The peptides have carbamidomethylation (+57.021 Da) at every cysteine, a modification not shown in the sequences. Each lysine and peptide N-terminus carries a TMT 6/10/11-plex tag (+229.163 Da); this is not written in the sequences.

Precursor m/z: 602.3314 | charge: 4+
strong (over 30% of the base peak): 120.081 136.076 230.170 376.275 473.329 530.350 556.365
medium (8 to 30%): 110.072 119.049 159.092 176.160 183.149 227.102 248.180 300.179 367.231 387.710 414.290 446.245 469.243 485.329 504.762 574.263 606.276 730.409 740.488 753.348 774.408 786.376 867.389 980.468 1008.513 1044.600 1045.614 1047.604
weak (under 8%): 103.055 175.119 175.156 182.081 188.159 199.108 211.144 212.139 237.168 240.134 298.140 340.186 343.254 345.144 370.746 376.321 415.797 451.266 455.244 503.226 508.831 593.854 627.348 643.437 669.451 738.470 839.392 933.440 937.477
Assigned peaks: [(120.081, "immonium F"), (230.170, "tag ion"), (237.168, "y2(2+)"), (370.746, "y5(2+)"), (376.275, "y1"), (446.245, "b2"), (473.329, "y2"), (503.226, "internal PSFGN"), (530.350, "y3"), (574.263, "internal PSFGNA"), (606.276, "b3"), (643.437, "y4"), (740.488, "y5"), (753.348, "b4"), (839.392, "a5"), (867.389, "b5"), (980.468, "b6")]
Best match: TDCFNLPSFGNAIPIGPK
ID confidence: 99%
Other candidates: n/a
Molecular formula: C104[13C]8H174N24[15N]2O30S
Calculated monoisotopic mass: 2405.2819 Da
Mass error: +6.1 ppm
Intensity explained: 43%
Bond coverage: 10 of 17
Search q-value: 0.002
From protein: Complement factor H (CFH, A0A8C0S2A6)
Protein positions: 992-1009
Precursor neutral mass: 2405.296 Da

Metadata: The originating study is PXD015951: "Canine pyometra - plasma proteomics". Taxonomy: Canis lupus familiaris. Conditions of this sample: material: blood plasma. The protease here was trypsin. Source instrument: Q Exactive Plus.